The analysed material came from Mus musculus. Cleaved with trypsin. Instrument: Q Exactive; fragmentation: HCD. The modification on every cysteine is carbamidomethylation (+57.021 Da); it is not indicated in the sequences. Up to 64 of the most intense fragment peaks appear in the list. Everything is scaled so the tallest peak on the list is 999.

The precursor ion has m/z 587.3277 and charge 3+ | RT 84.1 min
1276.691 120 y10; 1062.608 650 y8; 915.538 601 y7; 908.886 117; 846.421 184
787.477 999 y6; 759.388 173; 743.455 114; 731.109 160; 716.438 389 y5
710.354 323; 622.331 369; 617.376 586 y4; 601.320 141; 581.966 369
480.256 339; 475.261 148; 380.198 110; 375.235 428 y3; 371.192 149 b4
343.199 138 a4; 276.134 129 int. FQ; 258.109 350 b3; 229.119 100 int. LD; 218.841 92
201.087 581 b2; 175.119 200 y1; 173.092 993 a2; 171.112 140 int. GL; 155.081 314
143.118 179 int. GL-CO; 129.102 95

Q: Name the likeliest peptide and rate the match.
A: {"AEGLLDVFQAVK(+114.04)SLR": "99%"}

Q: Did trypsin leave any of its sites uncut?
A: None.